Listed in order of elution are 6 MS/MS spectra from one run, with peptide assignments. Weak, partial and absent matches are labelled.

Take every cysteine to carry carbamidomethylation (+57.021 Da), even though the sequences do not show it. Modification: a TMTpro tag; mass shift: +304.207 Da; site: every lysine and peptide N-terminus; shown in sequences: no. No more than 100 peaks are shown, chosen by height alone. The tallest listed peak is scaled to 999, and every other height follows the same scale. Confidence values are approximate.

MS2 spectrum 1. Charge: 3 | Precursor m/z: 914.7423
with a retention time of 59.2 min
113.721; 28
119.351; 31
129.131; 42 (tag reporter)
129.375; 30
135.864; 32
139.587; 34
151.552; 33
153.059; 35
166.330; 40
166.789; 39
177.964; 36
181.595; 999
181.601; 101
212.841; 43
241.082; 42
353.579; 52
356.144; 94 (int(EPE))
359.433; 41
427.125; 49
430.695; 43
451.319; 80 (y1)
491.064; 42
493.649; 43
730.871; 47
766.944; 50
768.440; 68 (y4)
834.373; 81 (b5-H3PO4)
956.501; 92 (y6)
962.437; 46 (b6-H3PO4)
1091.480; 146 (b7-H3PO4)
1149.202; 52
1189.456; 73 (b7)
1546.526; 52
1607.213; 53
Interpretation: ESES[+79.9663]DQEPEEEIGMTSEK (prob. 55%) or ES[+79.9663]ESDQEPEEEIGMTSEK (prob. 35%)
Localization is not certain.
Protein: Ankyrin-2 (Ank2, Q8C8R3)

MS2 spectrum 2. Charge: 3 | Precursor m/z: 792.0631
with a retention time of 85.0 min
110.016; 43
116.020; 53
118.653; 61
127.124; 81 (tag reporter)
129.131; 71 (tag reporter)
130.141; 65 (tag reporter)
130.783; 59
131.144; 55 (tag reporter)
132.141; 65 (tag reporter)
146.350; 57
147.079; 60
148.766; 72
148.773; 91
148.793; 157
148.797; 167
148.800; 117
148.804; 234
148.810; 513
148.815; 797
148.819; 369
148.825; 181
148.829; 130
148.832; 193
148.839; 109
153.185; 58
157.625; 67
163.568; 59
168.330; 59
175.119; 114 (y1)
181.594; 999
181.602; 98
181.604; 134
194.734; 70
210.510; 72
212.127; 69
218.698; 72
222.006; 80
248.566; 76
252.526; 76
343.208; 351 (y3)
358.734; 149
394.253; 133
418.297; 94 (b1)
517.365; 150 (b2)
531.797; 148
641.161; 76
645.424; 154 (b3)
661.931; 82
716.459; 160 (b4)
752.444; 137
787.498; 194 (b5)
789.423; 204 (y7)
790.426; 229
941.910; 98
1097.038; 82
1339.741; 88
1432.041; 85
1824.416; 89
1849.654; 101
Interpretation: LVQAAQM[+15.9949]LQS[+79.9663]DPYSVPAR (prob. 90%)
Molecular formula: C94[13C]7H166N25[15N]2O34PS | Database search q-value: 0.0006 | Protein: Vinculin (Vcl, Q64727)

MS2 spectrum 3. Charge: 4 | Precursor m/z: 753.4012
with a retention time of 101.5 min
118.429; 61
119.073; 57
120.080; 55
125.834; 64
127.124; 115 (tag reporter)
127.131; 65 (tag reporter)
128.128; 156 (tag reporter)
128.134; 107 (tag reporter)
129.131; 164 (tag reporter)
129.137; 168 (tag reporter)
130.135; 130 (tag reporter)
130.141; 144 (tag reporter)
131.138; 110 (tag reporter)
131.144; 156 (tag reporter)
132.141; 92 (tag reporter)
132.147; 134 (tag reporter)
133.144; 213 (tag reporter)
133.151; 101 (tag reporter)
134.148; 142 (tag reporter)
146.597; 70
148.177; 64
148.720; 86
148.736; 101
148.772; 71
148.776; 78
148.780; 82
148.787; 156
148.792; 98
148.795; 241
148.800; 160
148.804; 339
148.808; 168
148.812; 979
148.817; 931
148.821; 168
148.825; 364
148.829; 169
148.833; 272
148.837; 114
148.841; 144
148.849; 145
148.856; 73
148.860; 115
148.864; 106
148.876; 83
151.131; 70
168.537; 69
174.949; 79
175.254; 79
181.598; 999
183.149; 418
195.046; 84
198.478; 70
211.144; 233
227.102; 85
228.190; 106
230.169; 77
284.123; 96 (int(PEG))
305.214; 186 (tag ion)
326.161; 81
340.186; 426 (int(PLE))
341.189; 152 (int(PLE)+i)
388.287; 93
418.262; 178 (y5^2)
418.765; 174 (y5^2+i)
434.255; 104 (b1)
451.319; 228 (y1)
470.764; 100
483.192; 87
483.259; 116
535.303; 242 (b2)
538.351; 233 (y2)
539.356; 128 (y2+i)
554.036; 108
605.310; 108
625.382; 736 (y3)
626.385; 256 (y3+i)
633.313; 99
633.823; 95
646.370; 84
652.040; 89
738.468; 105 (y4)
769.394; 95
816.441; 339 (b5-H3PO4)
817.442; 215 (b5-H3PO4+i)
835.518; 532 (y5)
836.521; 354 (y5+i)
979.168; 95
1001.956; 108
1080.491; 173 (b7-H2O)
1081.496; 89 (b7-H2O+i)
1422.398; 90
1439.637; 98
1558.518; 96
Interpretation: ETPTT[+79.9663]PSPEGVTAAPLEIPISSK (prob. 45%) or ETPT[+79.9663]TPSPEGVTAAPLEIPISSK (prob. 30%) or ETPTTPS[+79.9663]PEGVTAAPLEIPISSK (prob. 10%)
Localization is not certain.
Protein: Nascent polypeptide-associated complex subunit alpha, muscle-specific form (Naca, P70670)

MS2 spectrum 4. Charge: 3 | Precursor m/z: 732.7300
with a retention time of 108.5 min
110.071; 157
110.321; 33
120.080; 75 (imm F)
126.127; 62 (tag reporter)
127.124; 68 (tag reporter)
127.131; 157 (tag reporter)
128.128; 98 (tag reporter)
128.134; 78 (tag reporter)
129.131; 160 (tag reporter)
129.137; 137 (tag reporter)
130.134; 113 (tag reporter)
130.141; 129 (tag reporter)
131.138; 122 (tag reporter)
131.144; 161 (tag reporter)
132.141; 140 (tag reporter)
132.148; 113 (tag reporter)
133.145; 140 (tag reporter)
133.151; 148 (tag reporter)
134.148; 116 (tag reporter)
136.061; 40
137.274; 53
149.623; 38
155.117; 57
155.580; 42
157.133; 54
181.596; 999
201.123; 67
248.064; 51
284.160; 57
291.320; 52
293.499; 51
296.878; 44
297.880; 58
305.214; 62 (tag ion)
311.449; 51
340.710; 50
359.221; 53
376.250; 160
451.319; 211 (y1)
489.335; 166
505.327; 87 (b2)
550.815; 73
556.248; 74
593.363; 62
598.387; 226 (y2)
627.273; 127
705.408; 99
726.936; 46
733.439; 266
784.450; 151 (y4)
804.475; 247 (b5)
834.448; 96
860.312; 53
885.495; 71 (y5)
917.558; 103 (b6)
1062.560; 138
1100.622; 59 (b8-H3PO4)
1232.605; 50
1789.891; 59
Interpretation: LSVEALNS[+79.9663]LTGEFK (prob. 99%)
Molecular formula: C83[13C]14H161N18[15N]4O32P | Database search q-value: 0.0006 | Protein: Creatine kinase M-type (Ckm, P07310)

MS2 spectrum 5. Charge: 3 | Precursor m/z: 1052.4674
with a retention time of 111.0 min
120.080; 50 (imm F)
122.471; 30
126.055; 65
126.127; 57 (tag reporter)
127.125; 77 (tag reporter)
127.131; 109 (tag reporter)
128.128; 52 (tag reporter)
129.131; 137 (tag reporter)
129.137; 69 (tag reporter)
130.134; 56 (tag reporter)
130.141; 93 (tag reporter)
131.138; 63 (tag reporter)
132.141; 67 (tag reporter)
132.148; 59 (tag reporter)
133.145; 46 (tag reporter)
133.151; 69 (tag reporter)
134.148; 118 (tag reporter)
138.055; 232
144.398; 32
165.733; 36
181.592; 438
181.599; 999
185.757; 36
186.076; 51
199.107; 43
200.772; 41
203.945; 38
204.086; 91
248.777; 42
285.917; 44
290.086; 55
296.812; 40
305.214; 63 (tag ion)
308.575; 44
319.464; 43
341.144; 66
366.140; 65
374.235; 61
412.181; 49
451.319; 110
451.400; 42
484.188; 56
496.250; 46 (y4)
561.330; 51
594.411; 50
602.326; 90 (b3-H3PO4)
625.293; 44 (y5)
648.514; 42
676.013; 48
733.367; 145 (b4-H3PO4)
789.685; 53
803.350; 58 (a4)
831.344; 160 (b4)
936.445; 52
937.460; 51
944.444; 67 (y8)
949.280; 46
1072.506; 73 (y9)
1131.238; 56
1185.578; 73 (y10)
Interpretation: S[+79.9663]PMMPENAENEGDALLQFTAEFSSR (prob. 90%)
Molecular formula: C125[13C]7H205N32[15N]2O49PS2 | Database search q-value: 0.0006 | Protein: FAS-associated factor 1 (Faf1, P54731)

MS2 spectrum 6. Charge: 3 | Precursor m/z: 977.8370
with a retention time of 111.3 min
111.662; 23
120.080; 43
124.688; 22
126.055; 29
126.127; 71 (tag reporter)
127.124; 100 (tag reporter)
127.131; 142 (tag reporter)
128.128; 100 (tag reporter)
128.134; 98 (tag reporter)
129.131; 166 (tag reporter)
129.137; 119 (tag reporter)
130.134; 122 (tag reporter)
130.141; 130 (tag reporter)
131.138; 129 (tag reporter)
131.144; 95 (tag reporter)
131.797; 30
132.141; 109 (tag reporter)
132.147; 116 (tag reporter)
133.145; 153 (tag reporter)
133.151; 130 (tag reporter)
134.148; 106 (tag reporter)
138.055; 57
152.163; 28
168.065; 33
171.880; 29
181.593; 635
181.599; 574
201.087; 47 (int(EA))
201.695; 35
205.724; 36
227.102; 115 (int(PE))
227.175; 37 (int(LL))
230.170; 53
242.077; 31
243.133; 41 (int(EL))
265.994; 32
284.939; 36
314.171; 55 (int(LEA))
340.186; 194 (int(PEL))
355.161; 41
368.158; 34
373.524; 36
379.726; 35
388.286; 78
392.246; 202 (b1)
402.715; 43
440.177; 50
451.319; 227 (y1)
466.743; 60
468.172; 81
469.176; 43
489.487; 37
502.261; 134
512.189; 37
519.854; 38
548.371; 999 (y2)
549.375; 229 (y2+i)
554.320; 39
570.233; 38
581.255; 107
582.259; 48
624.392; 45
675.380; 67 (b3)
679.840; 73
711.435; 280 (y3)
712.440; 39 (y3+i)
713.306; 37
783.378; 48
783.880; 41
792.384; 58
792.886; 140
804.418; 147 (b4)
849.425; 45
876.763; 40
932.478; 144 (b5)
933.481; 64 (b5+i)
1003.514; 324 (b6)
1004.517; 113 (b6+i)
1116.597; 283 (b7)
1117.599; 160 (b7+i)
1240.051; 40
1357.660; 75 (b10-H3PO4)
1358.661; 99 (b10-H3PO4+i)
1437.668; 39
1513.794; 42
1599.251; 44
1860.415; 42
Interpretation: SPWEQAIGS[+79.9663]DPELLEALYPK (prob. 99%)
Molecular formula: C119[13C]14H206N25[15N]4O42P | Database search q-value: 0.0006 | Protein: Myozenin-2 (Myoz2, Q9JJW5)

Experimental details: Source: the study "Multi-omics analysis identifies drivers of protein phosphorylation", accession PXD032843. Species of origin: Mus musculus. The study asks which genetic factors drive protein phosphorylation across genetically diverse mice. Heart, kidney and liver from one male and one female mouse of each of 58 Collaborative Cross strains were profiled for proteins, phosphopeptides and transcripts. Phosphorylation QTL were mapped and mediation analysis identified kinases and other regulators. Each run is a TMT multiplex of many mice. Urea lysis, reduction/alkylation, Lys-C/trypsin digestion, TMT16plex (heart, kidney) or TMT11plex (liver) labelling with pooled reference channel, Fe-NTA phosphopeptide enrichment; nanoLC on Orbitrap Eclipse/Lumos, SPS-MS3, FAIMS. Sample details: strain: Collaborative Cross strains (mixed in multiplex); material: heart; treatment: fasted 6 hours; extract: Fe-NTA phosphopeptide enrichment; multiplexed samples: male and female mice of 58 Collaborative Cross strains plus pooled reference. The proteins were cleaved with trypsin. Fragmentation method: HCD.